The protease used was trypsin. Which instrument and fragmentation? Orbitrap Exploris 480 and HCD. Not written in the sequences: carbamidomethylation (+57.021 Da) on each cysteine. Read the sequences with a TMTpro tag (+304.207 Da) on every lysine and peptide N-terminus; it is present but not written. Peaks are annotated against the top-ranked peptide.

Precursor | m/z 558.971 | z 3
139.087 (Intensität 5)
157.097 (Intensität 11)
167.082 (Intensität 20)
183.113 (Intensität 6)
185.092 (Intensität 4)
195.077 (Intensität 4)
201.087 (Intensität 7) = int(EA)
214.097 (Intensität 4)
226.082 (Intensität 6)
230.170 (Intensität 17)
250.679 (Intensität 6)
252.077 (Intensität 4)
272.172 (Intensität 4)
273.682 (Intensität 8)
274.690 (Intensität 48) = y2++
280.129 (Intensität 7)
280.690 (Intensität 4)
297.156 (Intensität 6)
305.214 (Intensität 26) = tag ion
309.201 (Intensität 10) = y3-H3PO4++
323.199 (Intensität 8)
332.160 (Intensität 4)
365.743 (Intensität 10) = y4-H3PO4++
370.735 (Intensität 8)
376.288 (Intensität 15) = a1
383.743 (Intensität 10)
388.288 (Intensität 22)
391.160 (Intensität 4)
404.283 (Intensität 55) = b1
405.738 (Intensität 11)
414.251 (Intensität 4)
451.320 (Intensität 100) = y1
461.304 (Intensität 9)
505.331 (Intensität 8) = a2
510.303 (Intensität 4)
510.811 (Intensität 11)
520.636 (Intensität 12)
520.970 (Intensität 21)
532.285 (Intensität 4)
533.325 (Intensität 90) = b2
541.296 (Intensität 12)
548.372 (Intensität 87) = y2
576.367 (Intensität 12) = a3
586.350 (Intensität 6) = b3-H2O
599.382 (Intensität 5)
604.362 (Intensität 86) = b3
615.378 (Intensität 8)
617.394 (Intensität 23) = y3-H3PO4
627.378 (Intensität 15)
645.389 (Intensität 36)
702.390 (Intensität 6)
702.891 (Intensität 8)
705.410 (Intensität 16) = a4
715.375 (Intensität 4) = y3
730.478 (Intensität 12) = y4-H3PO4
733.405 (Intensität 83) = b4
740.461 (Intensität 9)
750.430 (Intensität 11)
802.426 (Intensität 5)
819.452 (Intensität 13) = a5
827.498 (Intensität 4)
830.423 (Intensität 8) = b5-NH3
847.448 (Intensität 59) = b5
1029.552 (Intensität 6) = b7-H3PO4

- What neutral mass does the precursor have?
  (m/z − 1.00728) × 3 = 1673.891 Da.

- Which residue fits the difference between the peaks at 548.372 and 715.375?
  Gap of 167.003 observed, consistent with residue mass 166.998 for serine (S) with phosphorylation.

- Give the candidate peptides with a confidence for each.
  * VEAENIS(+79.97)PK (confidence 99%)

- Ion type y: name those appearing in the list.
  y1, y2 and y3.

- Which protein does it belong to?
  Cordon-bleu protein-like 1 (COBLL1, Q53SF7), residues 432 to 440.